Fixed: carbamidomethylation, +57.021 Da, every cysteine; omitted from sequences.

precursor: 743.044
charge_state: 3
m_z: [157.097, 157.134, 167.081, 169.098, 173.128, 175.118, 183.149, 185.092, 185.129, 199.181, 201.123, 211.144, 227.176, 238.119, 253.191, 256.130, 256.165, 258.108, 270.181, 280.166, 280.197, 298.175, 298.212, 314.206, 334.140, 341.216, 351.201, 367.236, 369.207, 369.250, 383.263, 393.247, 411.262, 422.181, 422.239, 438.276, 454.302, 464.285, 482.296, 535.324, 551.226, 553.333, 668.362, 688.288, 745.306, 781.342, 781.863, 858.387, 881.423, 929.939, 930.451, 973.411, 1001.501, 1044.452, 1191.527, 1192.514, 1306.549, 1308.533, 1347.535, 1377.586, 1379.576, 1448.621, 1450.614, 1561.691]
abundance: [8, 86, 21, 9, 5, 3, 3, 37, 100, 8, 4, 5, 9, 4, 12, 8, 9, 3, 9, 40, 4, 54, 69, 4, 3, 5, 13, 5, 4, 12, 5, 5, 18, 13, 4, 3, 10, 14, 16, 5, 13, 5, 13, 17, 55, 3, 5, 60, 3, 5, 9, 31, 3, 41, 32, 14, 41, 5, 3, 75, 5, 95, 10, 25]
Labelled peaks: 157.10 -> internal-PS-CO | 157.13 -> a2 | 167.08 -> internal-PS-H2O | 169.10 -> internal-AP | 173.13 -> internal-SI-CO | 175.12 -> y1 | 185.09 -> internal-PS | 185.13 -> b2 | 199.18 -> internal-II-CO | 201.12 -> internal-SI | 227.18 -> internal-II | 238.12 -> internal-APS-H2O | 256.13 -> internal-APS | 256.17 -> internal-LAA | 258.11 -> internal-AAD | 280.17 -> internal-PSI-H2O | 280.20 -> b3-H2O | 298.18 -> internal-PSI | 298.21 -> b3 | 314.21 -> internal-SIL | 334.14 -> internal-ADF | 369.25 -> b4 | 411.26 -> internal-PSIL | 422.18 -> y3 | 482.30 -> internal-PSILA | 535.32 -> b6-H2O | 551.23 -> y4 | 553.33 -> b6 | 688.29 -> y5 | 745.31 -> y6 | 858.39 -> y7 | 881.42 -> y16++ | 929.94 -> y17++ | 973.41 -> y8 | 1044.45 -> y9 | 1191.53 -> y10 | 1306.55 -> y11 | 1377.59 -> y12 | 1448.62 -> y13 | 1561.69 -> y14
Potential peptides: {"AIIAPSILAADFADLGHECSR": "high, 99%"}
Mods: only the fixed ones; Bond coverage: 18 of 20; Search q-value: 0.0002; Protein: Ribulose-phosphate 3-epimerase (BJF96_g2264, A0A2J8FH11); Residues: 5-25; Species: Verticillium dahliae; Residues whose order the peaks leave open: A1-I2, C19-S20

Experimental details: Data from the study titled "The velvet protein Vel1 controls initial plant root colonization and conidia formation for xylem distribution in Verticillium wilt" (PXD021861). Source species: Verticillium dahliae JR2. Sample conditions: strain: JR2; material: mycelium; medium: potato dextrose medium; time: 72 h growth; extract: GFP-Trap affinity pull-down. enzyme=trypsin. Which instrument? Q Exactive HF. These are deconvoluted peaks, so an ion of higher charge, the precursor included, can appear at its 1+ m/z.